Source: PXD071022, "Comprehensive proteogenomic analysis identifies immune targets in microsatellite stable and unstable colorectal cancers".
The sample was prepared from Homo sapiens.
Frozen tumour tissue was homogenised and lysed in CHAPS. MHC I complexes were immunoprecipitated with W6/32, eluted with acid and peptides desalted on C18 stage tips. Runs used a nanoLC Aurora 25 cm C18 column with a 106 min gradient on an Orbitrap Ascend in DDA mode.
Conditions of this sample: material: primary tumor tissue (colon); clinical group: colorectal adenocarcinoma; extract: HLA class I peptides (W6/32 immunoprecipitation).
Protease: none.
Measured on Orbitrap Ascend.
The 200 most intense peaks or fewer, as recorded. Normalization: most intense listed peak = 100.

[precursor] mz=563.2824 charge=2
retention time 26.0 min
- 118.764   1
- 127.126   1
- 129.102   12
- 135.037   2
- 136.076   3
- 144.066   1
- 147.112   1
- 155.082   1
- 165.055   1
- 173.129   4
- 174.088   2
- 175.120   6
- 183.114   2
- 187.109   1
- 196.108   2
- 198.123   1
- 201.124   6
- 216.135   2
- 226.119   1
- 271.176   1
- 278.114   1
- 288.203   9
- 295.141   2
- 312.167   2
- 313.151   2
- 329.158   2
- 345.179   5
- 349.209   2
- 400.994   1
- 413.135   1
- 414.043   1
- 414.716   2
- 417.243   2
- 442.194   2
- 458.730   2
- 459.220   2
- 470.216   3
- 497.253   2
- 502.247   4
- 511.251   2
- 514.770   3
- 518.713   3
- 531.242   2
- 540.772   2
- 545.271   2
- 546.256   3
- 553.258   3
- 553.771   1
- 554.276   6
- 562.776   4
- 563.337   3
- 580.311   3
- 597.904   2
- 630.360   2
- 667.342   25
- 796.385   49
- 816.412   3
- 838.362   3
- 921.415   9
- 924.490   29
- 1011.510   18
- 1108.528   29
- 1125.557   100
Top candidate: NSKESYELR, 99%
Chemical formula: C47H76N14O18
Calculated mass: 1124.5462 Da
Precursor error: +3.6 ppm
Intensity explained: 67%
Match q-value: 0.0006
Organism: Homo sapiens
Measured neutral mass: 1124.550 Da
Annotated peaks: 175.120 = y1, 288.203 = y2, 417.243 = y3, 580.311 = y4, 667.342 = y5, 796.385 = y6, 924.490 = y7, 1011.510 = y8, 459.220 = b4, 546.256 = b5, 838.362 = b7, 271.176 = y2-NH3, 497.253 = y8-H2O 2+, 312.167 = b3-H2O, 313.151 = b3-NH3, 442.194 = b4-NH3, 174.088 = a2, 554.276 = precursor-H2O 2+, 1125.557 = precursor, 198.123 = int(SK-H2O), 216.135 = int(SK), 345.179 = int(SKE), 136.076 = Y immonium